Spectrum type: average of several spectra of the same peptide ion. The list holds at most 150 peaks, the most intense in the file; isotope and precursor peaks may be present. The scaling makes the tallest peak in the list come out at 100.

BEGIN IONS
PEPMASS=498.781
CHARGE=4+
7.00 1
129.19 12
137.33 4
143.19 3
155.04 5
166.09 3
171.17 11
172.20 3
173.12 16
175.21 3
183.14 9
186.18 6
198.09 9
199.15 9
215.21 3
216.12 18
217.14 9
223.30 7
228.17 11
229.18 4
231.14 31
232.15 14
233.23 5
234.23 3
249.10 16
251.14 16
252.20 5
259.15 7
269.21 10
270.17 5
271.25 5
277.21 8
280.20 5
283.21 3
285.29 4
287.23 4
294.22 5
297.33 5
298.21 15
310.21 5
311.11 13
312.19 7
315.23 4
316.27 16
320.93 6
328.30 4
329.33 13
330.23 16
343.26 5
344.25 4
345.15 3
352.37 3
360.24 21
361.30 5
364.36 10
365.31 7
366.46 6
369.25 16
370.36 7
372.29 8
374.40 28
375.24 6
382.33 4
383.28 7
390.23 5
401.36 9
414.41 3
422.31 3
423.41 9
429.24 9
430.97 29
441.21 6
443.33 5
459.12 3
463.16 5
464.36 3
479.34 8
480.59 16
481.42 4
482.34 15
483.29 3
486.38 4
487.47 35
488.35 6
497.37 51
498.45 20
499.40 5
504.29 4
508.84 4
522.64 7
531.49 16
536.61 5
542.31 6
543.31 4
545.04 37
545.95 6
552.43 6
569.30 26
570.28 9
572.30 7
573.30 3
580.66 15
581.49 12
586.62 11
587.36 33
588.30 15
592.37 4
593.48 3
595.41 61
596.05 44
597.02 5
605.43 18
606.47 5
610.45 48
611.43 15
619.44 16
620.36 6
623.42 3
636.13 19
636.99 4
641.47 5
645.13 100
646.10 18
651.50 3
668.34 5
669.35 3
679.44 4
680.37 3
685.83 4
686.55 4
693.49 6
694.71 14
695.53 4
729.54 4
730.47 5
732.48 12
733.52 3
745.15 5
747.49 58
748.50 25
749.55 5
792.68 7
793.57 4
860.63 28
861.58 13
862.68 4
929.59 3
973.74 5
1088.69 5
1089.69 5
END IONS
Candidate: EFLNTVVTDILHLHGRK
Match confidence: 0.99
Matched intensity: 38% | Order taken from the database: E1-F2, L13-H14, G15-K17
Labelled peaks:
m/z 129.19: y1-H2O
m/z 249.10: a2 or y4++
m/z 259.15: b2-H2O
m/z 277.21: b2
m/z 285.29: y2-H2O
m/z 360.24: y3
m/z 361.30: y3 13C
m/z 372.29: b3-H2O
m/z 374.40: y6++
m/z 390.23: b3
m/z 479.34: y4-H2O
m/z 487.47: y8++
m/z 504.29: b4
m/z 545.04: y9++
m/z 587.36: b5-H2O
m/z 595.41: y10++
m/z 605.43: b5
m/z 606.47: b5 13C
m/z 610.45: y5
m/z 611.43: y5 13C
m/z 636.13: y11-H2O++
m/z 645.13: y11++
m/z 694.71: y12++
m/z 729.54: y6-H2O
m/z 730.47: y6-NH3
m/z 747.49: y6
m/z 860.63: y7
m/z 861.58: y7 13C
m/z 973.74: y8
m/z 1088.69: y9

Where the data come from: Sample species: Zea mays. Frag. method: HCD. Low-resolution MS/MS; allow 0.5 m/z on fragment masses.